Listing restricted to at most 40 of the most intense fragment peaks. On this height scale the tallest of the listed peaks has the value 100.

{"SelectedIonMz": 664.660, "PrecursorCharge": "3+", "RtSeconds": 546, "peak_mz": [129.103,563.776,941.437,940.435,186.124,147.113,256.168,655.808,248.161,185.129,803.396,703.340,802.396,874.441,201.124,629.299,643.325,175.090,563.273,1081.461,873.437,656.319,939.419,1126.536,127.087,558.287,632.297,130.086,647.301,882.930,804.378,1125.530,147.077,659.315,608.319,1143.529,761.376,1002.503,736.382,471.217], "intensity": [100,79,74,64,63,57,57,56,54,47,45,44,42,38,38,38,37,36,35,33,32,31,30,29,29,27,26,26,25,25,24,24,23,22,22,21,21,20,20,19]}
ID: DLNQASRDENIQKAM(+15.99)SR (high)
Mods: oxidation on M15
Chemical formula: C78H134N28O31S
Theoretical neutral mass: 1990.9491 Da
Matched intensity: 15%
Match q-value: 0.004
Residues the ladder does not order: D1-Q4, A5-S6, R7-I11, K13-R17
Ion assignments: 201.124 a(2)+, 471.217 b(4)+, 608.319 y(5)+, 629.299 b(6)+, 643.325 prec-CH4SO+++, 736.382 y(6)+, 761.376 y(13)++, 873.437 y(15)-H2O++

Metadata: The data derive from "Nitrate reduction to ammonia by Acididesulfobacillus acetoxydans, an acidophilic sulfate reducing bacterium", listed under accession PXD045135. Sample organism: Acididesulfobacillus acetoxydans. Digestion of the proteins employed trypsin. Acquired on Orbitrap Exploris 480 with HCD.